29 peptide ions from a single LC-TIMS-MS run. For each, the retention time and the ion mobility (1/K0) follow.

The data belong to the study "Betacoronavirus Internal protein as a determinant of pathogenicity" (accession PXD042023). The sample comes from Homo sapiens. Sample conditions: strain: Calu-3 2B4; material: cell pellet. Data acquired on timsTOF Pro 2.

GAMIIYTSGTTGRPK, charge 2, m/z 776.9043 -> 1/K0 1.060, RT 22.5 min
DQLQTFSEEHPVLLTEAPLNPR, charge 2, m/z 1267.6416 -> 1/K0 1.336, RT 44.1 min
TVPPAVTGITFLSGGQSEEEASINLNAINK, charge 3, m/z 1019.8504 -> 1/K0 1.054, RT 56.5 min
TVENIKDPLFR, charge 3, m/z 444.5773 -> 1/K0 0.773, RT 31.3 min
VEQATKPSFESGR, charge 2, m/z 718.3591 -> 1/K0 0.951, RT 13.9 min
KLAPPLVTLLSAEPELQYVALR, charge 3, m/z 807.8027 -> 1/K0 0.941, RT 53.8 min
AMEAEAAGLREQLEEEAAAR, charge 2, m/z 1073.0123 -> 1/K0 1.250, RT 37.2 min
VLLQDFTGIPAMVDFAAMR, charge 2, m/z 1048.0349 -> 1/K0 1.212, RT 55.7 min
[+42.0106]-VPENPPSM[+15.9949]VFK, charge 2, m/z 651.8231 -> 1/K0 0.933, RT 32.1 min
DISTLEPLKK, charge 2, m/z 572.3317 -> 1/K0 0.912, RT 26.9 min
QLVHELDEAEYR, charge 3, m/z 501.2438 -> 1/K0 0.806, RT 25.7 min
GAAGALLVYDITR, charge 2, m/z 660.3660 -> 1/K0 0.958, RT 42.4 min
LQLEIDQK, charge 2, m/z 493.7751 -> 1/K0 0.828, RT 27.3 min
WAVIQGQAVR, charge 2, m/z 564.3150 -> 1/K0 0.863, RT 29.0 min
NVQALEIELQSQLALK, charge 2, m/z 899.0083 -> 1/K0 1.184, RT 48.1 min
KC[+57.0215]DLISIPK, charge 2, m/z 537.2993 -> 1/K0 0.892, RT 25.7 min
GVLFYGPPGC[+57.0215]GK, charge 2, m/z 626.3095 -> 1/K0 0.903, RT 34.1 min
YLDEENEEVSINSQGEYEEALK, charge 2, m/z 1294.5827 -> 1/K0 1.279, RT 38.5 min
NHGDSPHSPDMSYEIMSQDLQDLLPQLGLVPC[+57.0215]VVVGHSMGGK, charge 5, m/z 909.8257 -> 1/K0 1.013, RT 54.6 min
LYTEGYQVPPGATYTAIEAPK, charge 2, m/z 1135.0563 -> 1/K0 1.234, RT 40.1 min
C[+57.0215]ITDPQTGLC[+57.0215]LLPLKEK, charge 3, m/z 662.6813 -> 1/K0 0.968, RT 41.5 min
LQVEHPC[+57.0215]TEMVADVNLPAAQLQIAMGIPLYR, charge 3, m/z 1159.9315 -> 1/K0 1.136, RT 52.4 min
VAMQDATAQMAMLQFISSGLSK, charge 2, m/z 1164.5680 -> 1/K0 1.276, RT 54.0 min
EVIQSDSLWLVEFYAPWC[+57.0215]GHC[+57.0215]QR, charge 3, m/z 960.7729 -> 1/K0 1.044, RT 52.6 min
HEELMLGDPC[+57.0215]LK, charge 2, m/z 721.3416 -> 1/K0 0.987, RT 31.6 min
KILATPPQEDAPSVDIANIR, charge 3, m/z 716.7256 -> 1/K0 0.916, RT 37.8 min
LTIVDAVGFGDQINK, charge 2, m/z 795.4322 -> 1/K0 1.076, RT 44.2 min
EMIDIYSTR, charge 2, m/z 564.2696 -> 1/K0 0.876, RT 32.1 min
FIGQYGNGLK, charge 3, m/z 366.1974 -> 1/K0 0.744, RT 20.0 min